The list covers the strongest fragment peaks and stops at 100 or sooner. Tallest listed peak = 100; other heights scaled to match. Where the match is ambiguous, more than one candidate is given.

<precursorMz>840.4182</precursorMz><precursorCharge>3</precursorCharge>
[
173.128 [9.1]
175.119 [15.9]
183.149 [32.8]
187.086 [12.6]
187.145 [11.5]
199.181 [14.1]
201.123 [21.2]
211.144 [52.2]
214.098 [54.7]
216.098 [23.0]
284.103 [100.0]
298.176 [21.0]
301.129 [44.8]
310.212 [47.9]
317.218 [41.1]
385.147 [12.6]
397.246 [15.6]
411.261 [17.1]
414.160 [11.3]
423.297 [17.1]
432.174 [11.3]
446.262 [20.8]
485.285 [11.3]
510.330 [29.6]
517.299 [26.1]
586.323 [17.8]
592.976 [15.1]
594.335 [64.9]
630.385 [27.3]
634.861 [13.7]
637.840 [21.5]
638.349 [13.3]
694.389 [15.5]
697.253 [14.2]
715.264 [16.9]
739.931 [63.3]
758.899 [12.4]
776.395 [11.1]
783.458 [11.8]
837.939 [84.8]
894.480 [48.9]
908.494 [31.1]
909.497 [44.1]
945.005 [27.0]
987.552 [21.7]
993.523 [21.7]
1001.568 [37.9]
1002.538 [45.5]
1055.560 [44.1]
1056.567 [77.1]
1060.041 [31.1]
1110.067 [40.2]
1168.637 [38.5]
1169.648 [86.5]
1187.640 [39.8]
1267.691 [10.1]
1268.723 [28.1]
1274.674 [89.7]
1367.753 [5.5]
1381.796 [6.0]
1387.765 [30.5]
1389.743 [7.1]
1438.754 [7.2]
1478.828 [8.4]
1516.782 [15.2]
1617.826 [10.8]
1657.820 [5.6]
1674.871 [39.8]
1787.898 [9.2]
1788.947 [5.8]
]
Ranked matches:
#1 WNTDNTLGTEISWENKLAEGLK | 0.99
Modifications: none
Calculated mass: 2518.2340 Da
Mass error: -0.5 ppm
Share of listed intensity explained: 51%
Cleavages seen: 14 of 21
Neutral mass: 2518.233 Da
Residues the ladder does not order: W1-N2, T3-N5, E14-K16, G20-K22
Fragment assignments:
216.098 int NT
284.103 b2-NH3
301.129 b2
317.218 y3
385.147 b3-NH3
432.174 int TDNT
446.262 y4
517.299 y5
594.335 y10²⁺
630.385 y6
637.840 y11²⁺
694.389 y12²⁺
715.264 b6-NH3
758.899 y13²⁺
837.939 y15²⁺
894.480 y16²⁺
945.005 y17²⁺
993.523 y18-NH3²⁺
1001.568 y9
1110.067 y20²⁺
1169.648 y10-H2O
1187.640 y10
1274.674 y11
1387.765 y12
1516.782 y13
1617.826 y14
1657.820 y15-NH3
1674.871 y15
Likely co-fragmented peptide: ISPLVLFSNLPVNHK/2 at m/z 839.49, with b2 201.123, b3 298.176, b4 411.261, b5 510.330, y8 908.494, y9 1055.560

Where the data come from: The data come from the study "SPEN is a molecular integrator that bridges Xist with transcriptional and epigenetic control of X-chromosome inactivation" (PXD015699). The sample is from Mus musculus. Recorded for this sample: material: nuclear extract; extract: GFP-trap immunoprecipitate. Peptides were produced with trypsin as the protease. The instrument in this experiment was Q Exactive HF-X; ions were fragmented by HCD.